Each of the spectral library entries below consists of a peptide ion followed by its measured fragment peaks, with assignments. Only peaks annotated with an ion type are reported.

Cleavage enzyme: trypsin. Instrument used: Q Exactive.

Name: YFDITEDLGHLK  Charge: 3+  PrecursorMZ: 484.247
102.055 <4> imm. E
110.072 <14> imm. H
120.081 <51> imm. F
129.102 <6> y1-H2O+
130.086 <4> y1-NH3+
136.076 <100> imm. Y
147.113 <8> y1+
167.093 <3> int GH-CO
187.144 <3> int IT-CO
195.088 <8> int GH
197.128 <1> int IT-H2O
201.124 <48> int DI-CO
203.103 <3> int TE-CO
215.139 <2> int IT
223.156 <2> int HL-CO
229.118 <5> int DI
231.097 <2> int TE
235.107 <2> int FD-CO
251.151 <2> int HL
260.197 <5> y2+
263.103 <7> int FD
283.144 <23> a2+
308.172 <10> int LGH
311.139 <5> b2+
346.127 <4> int TED
397.254 <3> y3+
423.199 <4> int DLGH
426.166 <11> b3+
454.275 <7> y4+
567.363 <7> y5+
682.387 <7> y6+
793.418 <1> y7-H2O+
811.430 <5> y7+
912.478 <13> y8+
Estimated probability: 99%